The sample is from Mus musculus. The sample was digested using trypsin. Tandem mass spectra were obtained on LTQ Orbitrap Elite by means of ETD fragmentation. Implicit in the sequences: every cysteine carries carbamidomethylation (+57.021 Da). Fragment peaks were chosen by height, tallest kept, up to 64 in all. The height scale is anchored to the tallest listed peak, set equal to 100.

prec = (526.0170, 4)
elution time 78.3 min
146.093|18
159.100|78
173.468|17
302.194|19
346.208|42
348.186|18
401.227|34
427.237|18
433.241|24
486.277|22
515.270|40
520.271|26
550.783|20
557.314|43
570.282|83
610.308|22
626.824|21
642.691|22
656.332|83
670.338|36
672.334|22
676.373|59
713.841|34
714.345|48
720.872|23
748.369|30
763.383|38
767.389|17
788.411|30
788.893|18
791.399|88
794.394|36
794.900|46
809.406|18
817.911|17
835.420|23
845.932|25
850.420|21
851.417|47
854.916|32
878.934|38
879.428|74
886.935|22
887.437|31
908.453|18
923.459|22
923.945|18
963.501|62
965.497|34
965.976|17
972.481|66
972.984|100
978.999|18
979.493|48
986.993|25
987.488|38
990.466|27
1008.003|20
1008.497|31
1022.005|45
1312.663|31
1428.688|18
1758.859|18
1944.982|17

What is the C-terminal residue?
R (arginine).

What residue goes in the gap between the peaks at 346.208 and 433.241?
The residue matching the gap of 87.033 is serine (S), residue mass 87.032.

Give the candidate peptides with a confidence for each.
AGTVSSRDNPHLSTFNLER (confidence 99%)

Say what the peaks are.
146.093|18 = c2
159.100|78 = z1
173.468|17 = unassigned
302.194|19 = unassigned
346.208|42 = c4
348.186|18 = unassigned
401.227|34 = z3
427.237|18 = unassigned
433.241|24 = c5
486.277|22 = unassigned
515.270|40 = z4
520.271|26 = c6
550.783|20 = z9++
557.314|43 = unassigned
570.282|83 = c11++
610.308|22 = unassigned
626.824|21 = c12++
642.691|22 = unassigned
656.332|83 = z11++
670.338|36 = c13++
672.334|22 = unassigned
676.373|59 = c7
713.841|34 = z12++
714.345|48 = z12++ isotope
720.872|23 = unassigned
748.369|30 = unassigned
763.383|38 = z6
767.389|17 = unassigned
788.411|30 = unassigned
788.893|18 = unassigned
791.399|88 = c8
794.394|36 = c15++
794.900|46 = c15++ isotope
809.406|18 = unassigned
817.911|17 = unassigned
835.420|23 = z14++
845.932|25 = unassigned
850.420|21 = z7
851.417|47 = c16++
854.916|32 = unassigned
878.934|38 = z15++
879.428|74 = unassigned
886.935|22 = unassigned
887.437|31 = unassigned
908.453|18 = unassigned
923.459|22 = unassigned
923.945|18 = unassigned
963.501|62 = z8
965.497|34 = unassigned
965.976|17 = unassigned
972.481|66 = c18++
972.984|100 = c18++ isotope
978.999|18 = unassigned
979.493|48 = unassigned
986.993|25 = unassigned
987.488|38 = unassigned
990.466|27 = unassigned
1008.003|20 = unassigned
1008.497|31 = unassigned
1022.005|45 = unassigned
1312.663|31 = z11+H
1428.688|18 = unassigned
1758.859|18 = unassigned
1944.982|17 = unassigned

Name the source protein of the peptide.
FERM and PDZ domain-containing protein 4 (Frmpd4, A2AFR3), residues 1063 to 1081.

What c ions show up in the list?
c2, c4, c5, c6, c7, c8, c11, c12, c13, c15, c16 and c18.

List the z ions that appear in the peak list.
z1, z3, z4, z6, z7, z8, z9, z11, z12, z14 and z15.